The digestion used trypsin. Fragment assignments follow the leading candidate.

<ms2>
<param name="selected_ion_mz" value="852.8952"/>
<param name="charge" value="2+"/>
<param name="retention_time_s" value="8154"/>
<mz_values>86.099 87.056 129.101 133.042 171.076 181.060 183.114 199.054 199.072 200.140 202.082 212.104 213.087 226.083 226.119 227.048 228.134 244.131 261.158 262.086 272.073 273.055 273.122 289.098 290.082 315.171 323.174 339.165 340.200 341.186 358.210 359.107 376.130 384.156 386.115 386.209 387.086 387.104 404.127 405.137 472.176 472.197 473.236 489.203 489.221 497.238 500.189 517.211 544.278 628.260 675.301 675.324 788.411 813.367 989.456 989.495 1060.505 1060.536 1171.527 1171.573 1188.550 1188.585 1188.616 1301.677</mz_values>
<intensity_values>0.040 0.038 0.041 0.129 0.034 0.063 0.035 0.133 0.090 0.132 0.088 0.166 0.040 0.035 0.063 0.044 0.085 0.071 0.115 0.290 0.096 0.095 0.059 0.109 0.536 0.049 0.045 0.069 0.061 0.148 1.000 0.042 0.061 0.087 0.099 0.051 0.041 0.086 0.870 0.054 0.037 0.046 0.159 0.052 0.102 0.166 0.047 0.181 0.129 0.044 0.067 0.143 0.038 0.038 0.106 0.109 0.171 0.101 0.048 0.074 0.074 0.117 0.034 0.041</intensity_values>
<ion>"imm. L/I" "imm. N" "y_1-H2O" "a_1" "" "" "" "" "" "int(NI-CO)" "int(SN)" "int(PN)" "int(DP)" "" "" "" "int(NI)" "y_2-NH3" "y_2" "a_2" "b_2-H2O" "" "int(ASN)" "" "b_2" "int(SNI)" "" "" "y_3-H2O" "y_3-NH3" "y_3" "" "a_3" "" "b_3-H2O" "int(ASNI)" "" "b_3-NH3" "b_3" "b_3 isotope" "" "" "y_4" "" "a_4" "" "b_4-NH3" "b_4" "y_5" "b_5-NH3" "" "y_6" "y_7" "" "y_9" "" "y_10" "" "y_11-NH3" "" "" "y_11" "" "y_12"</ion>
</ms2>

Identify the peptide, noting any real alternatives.
C(cam)ENIQASNIMADPNK [99%]

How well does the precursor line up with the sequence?
The m/z should be 852.8876 in theory, so the error is +8.9 ppm.

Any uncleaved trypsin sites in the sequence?
It has none.

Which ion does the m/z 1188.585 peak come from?
You are looking at y_11 at m/z 1188.585, which corresponds to the last 11 residues (QASNIMADPNK), charge 1+.